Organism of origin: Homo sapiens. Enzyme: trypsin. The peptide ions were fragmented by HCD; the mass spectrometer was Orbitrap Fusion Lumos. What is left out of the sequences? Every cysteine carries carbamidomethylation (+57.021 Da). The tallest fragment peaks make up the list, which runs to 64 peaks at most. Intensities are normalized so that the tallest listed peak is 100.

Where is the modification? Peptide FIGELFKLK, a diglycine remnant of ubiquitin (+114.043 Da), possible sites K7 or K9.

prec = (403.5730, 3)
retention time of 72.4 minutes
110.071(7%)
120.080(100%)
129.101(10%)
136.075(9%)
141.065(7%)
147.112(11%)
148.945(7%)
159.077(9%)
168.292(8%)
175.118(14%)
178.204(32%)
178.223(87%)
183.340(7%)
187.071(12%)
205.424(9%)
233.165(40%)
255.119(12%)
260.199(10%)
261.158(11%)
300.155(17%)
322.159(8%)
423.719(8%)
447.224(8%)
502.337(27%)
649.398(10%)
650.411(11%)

The observation of y1 at 147.112 and y2 at 260.199 is consistent with K7 and inconsistent with K9. So it is K7: FIGELFK(gg)LK.

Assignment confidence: very high
Assigned peaks: imm(F) = 120.080, y1-H2O = 129.101, y1 = 147.112, int(GE-CO) = 159.077, int(GE) = 187.071, a2 = 233.165, y2 = 260.199, b2 = 261.158, int(IGE) = 300.155, b4 = 447.224, y3 = 502.337, y4 = 649.398